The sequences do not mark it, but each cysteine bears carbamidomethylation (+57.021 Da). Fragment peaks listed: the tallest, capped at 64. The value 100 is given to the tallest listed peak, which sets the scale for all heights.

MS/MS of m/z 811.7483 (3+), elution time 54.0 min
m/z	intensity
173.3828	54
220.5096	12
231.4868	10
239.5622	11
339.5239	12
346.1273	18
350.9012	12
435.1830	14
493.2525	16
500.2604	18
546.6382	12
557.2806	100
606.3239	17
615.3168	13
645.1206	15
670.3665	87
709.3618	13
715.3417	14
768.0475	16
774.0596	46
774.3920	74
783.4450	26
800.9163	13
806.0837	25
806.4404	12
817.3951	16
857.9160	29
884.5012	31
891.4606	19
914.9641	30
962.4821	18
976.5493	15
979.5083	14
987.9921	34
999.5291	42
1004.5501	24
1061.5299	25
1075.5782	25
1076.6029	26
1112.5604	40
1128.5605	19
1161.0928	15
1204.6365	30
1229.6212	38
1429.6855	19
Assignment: IPTFFLDGLAETQ(deam)DTLLGTSHR 99%
PTMs: deamidation on Q13
Chemical formula: C109H169N27O36
Matched intensity: 67%
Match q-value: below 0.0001
Protein: Phosphoserine aminotransferase (serC, A0A0D8FYL1)
Measured neutral mass: 2432.223 Da
Annotation:
- 557.2806: y5
- 670.3665: y6
- 774.3920: y21+++ iso1
- 774.0596: y21+++
- 999.5291: y9
- 1229.6212: y11
- 987.9921: y18++
- 884.5012: y8
- 1204.6365: b11
- 857.9160: y16++
- 783.4450: y7
- 1061.5299: y19++
- 1075.5782: b10
- 806.0837: prec-NH3+++
- 1004.5501: b9
- 1429.6855: y13
- 1128.5605: y10
- 891.4606: b8
- 500.2604: y4
- 346.1273: internal TQ(deam)D
- 606.3239: b5
- 976.5493: a9
- 715.3417: y13++
- 615.3168: y11++

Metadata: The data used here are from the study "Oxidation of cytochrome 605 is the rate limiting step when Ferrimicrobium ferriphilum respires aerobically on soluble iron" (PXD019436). Organism(s): Ferrimicrobium acidiphilum DSM 19497. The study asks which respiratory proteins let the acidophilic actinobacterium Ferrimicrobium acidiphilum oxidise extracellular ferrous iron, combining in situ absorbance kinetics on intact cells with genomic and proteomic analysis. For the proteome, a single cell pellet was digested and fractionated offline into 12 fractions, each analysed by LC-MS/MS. The sample: strain: DSM 19497; material: cells. Proteolysis: trypsin. Precursors were fragmented using HCD; instrument: Orbitrap Fusion.